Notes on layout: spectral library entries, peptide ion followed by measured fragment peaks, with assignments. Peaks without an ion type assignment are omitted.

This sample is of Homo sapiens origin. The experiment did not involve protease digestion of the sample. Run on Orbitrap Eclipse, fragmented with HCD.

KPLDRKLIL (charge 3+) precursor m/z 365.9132
132.102 96 y1
484.318 65 y8²⁺
610.368 100 b5
739.480 64 y6-H2O
757.493 66 y6
870.577 83 y7
How sure: good, 85%

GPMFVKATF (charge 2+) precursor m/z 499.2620
104.053 20 imm(M)
120.081 52 imm(F)
127.087 100 a2
155.082 68 b2
200.140 8 KA internal
201.106 12 PM-CO internal
228.171 21 VK internal
229.101 7 PM internal
258.127 6 a3
267.134 15 y2
268.112 9 b3-H2O
279.117 16 MF internal
286.122 17 b3
299.208 7 VKA internal
301.188 6 KAT internal
375.240 6 FVK internal
378.185 10 MFV internal
405.196 11 a4
433.191 7 b4
446.277 26 FVKA internal
448.256 8 y4-H2O
466.267 42 y4
470.753 12 y8²⁺
547.325 19 y5-H2O
565.335 32 y5
694.393 8 y6-H2O
712.403 31 y6
731.391 7 b7
843.443 20 y7
How sure: firm, 99%

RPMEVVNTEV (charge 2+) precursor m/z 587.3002
102.055 19 imm(E)
203.103 10 TE-CO internal
213.087 10 TE-H2O internal
216.098 14 NT internal
229.118 35 y2-H2O
231.098 23 TE internal
455.235 30 b8-H2O²⁺
464.240 21 b8²⁺
514.245 22 b4
519.757 9 b9-H2O²⁺
520.253 9 b9-NH3²⁺
585.320 8 a5
613.313 64 b5
684.387 26 a6
712.382 100 b6
798.432 9 a7
826.424 73 b7
899.478 24 a8
909.462 32 b8-H2O
927.472 48 b8
1056.515 21 b9
How sure: firm, 99%